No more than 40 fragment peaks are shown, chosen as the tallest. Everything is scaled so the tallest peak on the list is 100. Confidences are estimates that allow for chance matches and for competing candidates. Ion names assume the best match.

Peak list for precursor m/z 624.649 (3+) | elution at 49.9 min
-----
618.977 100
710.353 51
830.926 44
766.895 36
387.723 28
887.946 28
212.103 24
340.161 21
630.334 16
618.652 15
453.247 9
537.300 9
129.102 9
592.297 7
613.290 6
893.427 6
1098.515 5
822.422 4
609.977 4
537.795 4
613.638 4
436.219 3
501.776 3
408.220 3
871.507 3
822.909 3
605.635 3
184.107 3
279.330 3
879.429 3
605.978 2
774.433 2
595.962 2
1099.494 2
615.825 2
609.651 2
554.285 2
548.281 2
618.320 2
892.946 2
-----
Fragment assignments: 184.107 (a(2)+), 212.103 (b(2)+), 340.161 (b(3)+), 387.723 (y(6)++), 436.219 (b(4)-NH3+), 453.247 (b(4)+), 501.776 (y(8)++), 537.300 (y(9)++), 554.285 (y(13)+++), 592.297 (y(14)+++), 618.652 (precursor-H2O+++), 618.977 (precursor-NH3+++), 630.334 (y(10)++), 710.353 (y(11)++), 766.895 (y(12)++), 774.433 (y(6)+), 822.422 (y(13)-NH3++), 830.926 (y(13)++), 879.429 (y(14)-NH3++), 887.946 (y(14)++), 1098.515 (b(9)+)
Peptide: PNQIC(+57.02)WALDGLLRC(+57.02)R
Probability: 99%
Mods: carbamidomethylation on C5 and carbamidomethylation on C14; Calculated monoisotopic mass: 1870.9294 Da; Intensity explained: 86%; Measured neutral mass: 1870.925 Da; Residues whose order the peaks leave open: L8-D9, G10-R15

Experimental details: The method of fragmentation was HCD. These are synthetic peptides, not a digest.